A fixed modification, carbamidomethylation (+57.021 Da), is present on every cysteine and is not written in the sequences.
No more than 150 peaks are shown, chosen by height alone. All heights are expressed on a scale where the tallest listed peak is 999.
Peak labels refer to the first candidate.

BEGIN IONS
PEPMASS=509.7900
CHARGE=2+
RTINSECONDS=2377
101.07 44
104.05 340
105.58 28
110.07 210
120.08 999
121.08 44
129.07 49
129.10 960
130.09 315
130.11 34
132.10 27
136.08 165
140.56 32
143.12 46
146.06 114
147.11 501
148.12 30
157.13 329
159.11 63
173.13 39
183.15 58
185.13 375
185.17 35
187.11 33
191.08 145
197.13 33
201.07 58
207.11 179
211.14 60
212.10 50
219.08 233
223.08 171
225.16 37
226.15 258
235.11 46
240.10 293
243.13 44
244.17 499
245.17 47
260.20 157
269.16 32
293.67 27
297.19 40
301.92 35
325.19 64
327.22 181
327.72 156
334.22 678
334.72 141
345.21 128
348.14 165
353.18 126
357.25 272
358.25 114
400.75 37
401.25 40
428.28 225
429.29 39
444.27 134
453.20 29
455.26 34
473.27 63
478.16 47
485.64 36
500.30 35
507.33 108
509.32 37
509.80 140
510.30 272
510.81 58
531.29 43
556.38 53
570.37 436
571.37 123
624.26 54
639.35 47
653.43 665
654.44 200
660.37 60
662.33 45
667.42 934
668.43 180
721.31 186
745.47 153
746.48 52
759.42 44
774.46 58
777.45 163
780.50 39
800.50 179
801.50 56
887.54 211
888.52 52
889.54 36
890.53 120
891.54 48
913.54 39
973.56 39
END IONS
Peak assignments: 147.11 y1+, 260.20 y2+, 357.25 y3+, 428.28 y4+, 556.38 y5+, 653.43 y6+, 327.22 y6++, 800.50 y7+, 400.75 y7++, 887.54 y8+, 444.27 y8++, 219.08 b2+, 662.33 b6+, 129.10 y1-H2O+, 130.09 y1-NH3+, 201.07 b2-H2O+, 348.14 b3-H2O+, 191.08 a2+, 297.19 int. PKA, 507.33 int. PKAPL, 104.05 imm(M), 120.08 imm(F), 121.08 imm(F) M+1, 130.11 y1-H2O+ M+1, 148.12 y1+ M+1, 327.72 y6++ M+1, 358.25 y3+ M+1, 429.29 y4+ M+1, 654.44 y6+ M+1
Candidates: {"MSFPKAPLK": "good"}
PTMs: none
Elemental formula: C48H79N11O11S
Precursor error: -2.6 ppm
Intensity explained: 44%
Protein match: Hyaluronan mediated motility receptor (HMMR, O75330)
Position in protein: 1-9
Measured neutral mass: 1017.565 Da

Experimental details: Organism(s): Homo sapiens. Sample details: strain: SUP-B15; material: cells; extract: HLA class I bound peptides (immunoprecipitation); method: Q Exactive. The spectra were recorded with HCD fragmentation.